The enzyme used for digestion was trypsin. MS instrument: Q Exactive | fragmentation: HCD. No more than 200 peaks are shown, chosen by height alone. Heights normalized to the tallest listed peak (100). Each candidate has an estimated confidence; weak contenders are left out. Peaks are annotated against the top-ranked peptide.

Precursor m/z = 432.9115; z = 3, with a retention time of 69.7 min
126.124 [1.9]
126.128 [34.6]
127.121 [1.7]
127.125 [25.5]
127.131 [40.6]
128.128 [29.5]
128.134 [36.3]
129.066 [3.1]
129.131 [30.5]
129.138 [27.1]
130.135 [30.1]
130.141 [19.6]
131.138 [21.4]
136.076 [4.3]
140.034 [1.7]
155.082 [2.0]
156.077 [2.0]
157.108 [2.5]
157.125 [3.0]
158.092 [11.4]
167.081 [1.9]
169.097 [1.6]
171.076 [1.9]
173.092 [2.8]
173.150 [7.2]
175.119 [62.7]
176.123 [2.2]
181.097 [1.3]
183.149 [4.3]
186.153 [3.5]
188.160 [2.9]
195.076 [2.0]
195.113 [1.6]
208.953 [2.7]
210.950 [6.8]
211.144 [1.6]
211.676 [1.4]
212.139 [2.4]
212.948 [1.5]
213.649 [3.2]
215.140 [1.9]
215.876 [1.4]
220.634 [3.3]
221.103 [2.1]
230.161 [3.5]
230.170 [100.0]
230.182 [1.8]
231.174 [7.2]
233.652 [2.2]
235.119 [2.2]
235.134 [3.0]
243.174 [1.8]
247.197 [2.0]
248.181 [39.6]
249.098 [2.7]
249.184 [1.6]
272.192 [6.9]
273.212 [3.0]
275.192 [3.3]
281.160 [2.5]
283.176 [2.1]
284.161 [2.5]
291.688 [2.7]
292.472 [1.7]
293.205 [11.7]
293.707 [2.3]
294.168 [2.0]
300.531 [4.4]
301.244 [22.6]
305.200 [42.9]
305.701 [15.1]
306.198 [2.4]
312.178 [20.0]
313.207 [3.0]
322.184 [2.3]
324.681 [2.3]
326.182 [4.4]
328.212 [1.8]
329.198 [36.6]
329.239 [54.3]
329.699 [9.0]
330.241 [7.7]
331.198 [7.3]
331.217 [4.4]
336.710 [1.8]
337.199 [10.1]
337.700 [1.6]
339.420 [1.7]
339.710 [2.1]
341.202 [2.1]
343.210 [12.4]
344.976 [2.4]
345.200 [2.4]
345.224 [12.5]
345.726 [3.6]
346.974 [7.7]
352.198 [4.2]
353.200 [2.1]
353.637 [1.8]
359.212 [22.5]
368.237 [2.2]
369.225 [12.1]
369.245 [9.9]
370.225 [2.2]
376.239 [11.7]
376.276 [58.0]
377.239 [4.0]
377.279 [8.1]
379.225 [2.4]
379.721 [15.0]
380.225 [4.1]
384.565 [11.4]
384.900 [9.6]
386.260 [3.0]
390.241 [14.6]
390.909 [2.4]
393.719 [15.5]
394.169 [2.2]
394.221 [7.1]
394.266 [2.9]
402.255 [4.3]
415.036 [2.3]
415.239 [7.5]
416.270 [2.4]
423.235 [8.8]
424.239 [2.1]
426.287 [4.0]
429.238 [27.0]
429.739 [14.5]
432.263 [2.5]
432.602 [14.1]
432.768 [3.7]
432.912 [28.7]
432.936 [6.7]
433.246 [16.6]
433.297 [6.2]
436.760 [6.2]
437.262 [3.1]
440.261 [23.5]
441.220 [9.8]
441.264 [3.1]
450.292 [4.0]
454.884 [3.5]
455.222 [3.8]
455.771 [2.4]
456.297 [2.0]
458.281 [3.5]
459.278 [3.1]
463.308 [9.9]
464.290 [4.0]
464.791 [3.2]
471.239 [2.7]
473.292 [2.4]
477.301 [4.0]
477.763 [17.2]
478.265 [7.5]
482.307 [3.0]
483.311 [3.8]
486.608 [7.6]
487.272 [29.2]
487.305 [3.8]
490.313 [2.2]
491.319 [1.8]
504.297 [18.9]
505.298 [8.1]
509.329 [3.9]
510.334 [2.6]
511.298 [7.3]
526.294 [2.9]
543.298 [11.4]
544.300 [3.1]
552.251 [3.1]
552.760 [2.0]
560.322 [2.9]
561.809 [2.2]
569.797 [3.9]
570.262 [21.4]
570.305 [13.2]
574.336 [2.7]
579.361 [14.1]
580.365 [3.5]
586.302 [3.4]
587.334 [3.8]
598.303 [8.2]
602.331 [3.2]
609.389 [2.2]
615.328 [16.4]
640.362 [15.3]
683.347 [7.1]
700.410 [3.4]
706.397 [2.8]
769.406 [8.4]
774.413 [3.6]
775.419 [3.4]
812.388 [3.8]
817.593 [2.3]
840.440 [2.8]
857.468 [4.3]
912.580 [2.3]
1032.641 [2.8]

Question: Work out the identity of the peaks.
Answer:
  175.119 y1 +R
  343.210 y3 +PA
  440.261 y4 +P
  220.634 y4 2+
  511.298 y5 +A
  812.388 y8 +GDE
  329.239 b1 +[+229.1629]-V
  243.174 b2 2+ +R
  329.198 b4 2+ +GD
  393.719 b5 2+ +E
  857.468 b6 +A
  429.238 b6 2+
  477.763 b7 2+ +P
  526.294 b8 2+ +P
  561.809 b9 2+ +A
  157.108 y1-H2O
  158.092 y1-NH3
  326.182 y3-NH3
  423.235 y4-NH3
  640.362 b4-NH3
  769.406 b5-NH3
  840.440 b6-NH3
  301.244 a1
  432.912 precursor 3+
  230.170 whole tag
  126.124 reporter ion
  126.128 reporter ion
  127.121 reporter ion
  127.125 reporter ion
  127.131 reporter ion
  128.128 reporter ion
  128.134 reporter ion
  129.131 reporter ion
  129.138 reporter ion
  130.135 reporter ion
  130.141 reporter ion
  131.138 reporter ion
  176.123 y1 M+1
  231.174 whole tag M+1
  329.699 b4 2+ M+1
  330.241 b1 M+1
  394.221 b5 2+ M+1
  424.239 y4-NH3 M+1
  429.739 b6 2+ M+1
  433.246 precursor 3+ M+1
  441.264 y4 M+1
  478.265 b7 2+ M+1

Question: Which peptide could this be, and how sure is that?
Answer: [+229.1629]-VRGDEAPPAR, probability 99%

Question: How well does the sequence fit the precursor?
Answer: Theoretical m/z 432.9122; mass error -1.7 ppm.

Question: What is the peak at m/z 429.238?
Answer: The m/z 429.238 peak is b6 2+, meaning the first 6 residues (VRGDEA), charge 2+.

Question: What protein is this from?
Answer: SH3 domain and tetratricopeptide repeat-containing protein 1 (SH3TC1, Q8TE82), residues 55 to 64.

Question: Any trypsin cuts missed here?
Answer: 1, located after R2.